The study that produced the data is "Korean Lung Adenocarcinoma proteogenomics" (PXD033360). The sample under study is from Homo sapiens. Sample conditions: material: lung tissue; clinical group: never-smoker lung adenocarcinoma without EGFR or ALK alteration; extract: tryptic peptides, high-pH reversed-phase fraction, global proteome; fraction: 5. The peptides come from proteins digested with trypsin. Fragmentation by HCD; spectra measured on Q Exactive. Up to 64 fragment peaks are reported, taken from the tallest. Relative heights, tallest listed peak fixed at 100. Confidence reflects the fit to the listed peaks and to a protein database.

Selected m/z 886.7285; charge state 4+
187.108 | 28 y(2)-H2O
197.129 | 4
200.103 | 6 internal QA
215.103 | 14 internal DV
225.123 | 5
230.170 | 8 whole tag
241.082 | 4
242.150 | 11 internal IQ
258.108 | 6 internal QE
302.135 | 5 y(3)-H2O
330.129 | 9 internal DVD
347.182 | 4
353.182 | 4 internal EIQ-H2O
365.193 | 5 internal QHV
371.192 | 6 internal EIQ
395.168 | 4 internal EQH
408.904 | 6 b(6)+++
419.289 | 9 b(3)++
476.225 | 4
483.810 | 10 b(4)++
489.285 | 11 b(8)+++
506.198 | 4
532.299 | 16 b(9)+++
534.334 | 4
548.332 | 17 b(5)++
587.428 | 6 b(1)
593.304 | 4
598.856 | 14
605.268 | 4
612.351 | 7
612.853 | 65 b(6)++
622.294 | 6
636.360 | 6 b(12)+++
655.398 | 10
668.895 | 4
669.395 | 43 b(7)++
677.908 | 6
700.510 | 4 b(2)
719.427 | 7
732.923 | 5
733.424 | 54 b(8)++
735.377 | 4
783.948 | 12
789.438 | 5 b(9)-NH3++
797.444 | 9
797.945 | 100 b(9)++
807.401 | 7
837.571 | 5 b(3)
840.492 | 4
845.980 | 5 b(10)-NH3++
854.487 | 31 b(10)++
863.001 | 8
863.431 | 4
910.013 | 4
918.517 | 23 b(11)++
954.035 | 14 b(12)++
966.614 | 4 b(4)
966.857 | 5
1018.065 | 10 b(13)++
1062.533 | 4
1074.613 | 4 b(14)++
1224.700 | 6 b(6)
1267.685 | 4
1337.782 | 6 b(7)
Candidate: [TMT6plex]-K[TMT6plex]LHEEEIQELQAQIQEQHVQIDVDVS
Estimated confidence: 90%
Competing matches: none
Mods: a TMT 6/10/11-plex tag on the N-terminus and a TMT 6/10/11-plex tag on K1; Elemental formula: C148[13C]8H253N39[15N]2O52; Mass error: +6.4 ppm; Measured neutral mass: 3542.885 Da